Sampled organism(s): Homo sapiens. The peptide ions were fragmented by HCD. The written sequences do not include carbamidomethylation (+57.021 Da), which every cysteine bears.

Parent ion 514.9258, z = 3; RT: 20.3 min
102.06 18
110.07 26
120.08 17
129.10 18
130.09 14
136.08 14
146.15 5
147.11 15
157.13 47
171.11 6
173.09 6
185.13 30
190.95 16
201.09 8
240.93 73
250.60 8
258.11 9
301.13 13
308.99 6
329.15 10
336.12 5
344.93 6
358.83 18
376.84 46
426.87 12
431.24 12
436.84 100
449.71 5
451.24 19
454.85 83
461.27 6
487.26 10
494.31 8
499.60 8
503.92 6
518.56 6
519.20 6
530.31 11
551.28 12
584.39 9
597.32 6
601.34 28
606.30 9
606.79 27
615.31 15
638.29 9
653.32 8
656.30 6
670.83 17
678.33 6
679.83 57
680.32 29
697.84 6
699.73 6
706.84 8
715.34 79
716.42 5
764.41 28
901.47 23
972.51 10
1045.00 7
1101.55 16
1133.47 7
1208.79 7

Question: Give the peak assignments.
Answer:
102.06  immonium E
110.07  immonium H
136.08  immonium Y
157.13  a2
171.11  internal-AV
173.09  internal-AE-CO
185.13  b2
201.09  internal-AE
258.11  y2-NH3
301.13  internal-HY
329.15  internal-AEQ
431.24  y3
451.24  y7++
530.31  y4
551.28  y9++
601.34  y5
606.30  y10-H2O++
606.79  y10-NH3++
615.31  y10++
670.83  y11-H2O++
679.83  y11++
706.84  y12-NH3++
715.34  y12++
764.41  y6
901.47  y7
972.51  y8
1101.55  y9

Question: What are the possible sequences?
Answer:
  LAEQEAHYAVRQQ, 0.99